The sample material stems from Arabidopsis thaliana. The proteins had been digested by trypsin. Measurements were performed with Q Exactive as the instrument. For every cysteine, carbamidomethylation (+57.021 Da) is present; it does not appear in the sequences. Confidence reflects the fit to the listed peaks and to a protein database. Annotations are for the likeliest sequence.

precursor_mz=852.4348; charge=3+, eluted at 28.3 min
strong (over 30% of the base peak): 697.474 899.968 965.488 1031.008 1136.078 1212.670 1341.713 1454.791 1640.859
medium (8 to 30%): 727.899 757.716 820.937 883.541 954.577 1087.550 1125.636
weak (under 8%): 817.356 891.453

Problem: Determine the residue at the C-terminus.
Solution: Residue: arginine (R).

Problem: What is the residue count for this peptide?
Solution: 25 residues long.

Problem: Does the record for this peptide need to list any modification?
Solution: The answer is no.

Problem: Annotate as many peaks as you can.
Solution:
ion	m/z
y6	697.474
y14++	727.899
y22+++	757.716
y16++	820.937
y8	883.541
y18-NH3++	891.453
y18++	899.968
y9	954.577
y19++	965.488
y20++	1031.008
y21++	1087.550
y11	1125.636
y22++	1136.078
y12	1212.670
y13	1341.713
y14	1454.791
y16	1640.859

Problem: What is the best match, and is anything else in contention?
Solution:
* GINPIMMSAGELESGNAGEPAKLIR (99%)